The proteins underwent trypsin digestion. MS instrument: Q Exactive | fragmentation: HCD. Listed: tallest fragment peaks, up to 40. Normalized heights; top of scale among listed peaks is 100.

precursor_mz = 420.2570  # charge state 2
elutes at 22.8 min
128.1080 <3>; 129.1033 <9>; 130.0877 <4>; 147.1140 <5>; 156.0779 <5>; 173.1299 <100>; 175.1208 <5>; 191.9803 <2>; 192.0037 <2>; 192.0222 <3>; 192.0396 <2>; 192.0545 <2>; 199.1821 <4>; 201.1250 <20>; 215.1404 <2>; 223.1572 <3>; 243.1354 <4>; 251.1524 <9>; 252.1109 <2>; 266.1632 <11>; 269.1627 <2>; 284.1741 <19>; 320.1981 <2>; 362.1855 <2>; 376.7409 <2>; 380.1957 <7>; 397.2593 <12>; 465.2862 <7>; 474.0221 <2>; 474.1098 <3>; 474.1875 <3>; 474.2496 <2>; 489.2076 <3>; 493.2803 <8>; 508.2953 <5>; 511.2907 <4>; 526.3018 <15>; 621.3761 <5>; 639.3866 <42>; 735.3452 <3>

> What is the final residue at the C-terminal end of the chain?
K, lysine.

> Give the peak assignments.
173.1299 a2, 639.3866 y5, 201.1250 b2, 284.1741 y2, 526.3018 y4, 397.2593 y3, 266.1632 y2-H2O, 251.1524 internal LH, 129.1033 y1-H2O, 493.2803 internal LELH, 380.1957 internal ELH, 621.3761 y5-H2O, 508.2953 y4-H2O, 147.1140 y1, 243.1354 internal LE, 130.0877 y1-NH3, 223.1572 internal LH-CO, 362.1855 internal ELH-H2O, 215.1404 internal LE-CO, 320.1981 y5++, 376.7409 y6++

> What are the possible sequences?
SLLELHK
ID confidence: 99%
Alternatives: nothing close

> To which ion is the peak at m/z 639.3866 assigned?
The ion y5 accounts for m/z 639.3866: the last 5 residues (LELHK), charge 1+.

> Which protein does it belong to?
Ferritin heavy chain (FTH1, P02794), residues 114 to 120; the same sequence is also encoded elsewhere (other genes: 1).

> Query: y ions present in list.
y1, y2, y3, y4, y5 and y6.

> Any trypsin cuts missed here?
Zero missed sites.